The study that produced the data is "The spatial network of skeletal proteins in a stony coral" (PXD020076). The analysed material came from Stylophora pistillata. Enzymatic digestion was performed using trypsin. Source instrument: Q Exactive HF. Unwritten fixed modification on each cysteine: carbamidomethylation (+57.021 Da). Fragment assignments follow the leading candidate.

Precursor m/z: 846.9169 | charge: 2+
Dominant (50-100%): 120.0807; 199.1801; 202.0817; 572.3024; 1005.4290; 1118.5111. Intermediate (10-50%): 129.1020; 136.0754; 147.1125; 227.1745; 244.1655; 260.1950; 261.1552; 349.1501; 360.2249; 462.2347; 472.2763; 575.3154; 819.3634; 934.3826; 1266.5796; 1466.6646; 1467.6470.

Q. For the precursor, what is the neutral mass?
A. Computed: 1691.819 Da. Method: (m/z − 1.00728) × 2.

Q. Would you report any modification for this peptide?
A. No modification to report.

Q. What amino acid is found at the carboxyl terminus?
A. K, that is, lysine.

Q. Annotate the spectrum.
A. 147.1125 y1+; 261.1552 y2+; 360.2249 y3+; 572.3024 y5+; 819.3634 y7+; 934.3826 y8+; 1005.4290 y9+; 1118.5111 y10+; 1466.6646 y13+; 227.1745 b2+; 575.3154 b5+; 129.1020 y1-H2O+; 199.1801 a2+; 202.0817 int. SN; 349.1501 int. SNF; 462.2347 int. ISNF; 120.0807 imm(F)

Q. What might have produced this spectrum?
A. LISNFLADCSPDVNK
Probability: 0.99

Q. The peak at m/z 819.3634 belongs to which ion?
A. The ion y7+ gives the peak at m/z 819.3634; it corresponds to the last 7 residues (CSPDVNK), charge 1+.

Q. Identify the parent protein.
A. Golgi apparatus protein 1 (GLG1, A0A2B4RWU0), residues 206 to 220.

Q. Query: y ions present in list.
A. y1, y2, y3, y5, y7, y8, y9, y10 and y13.

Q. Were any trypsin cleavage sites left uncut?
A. The peptide contains none.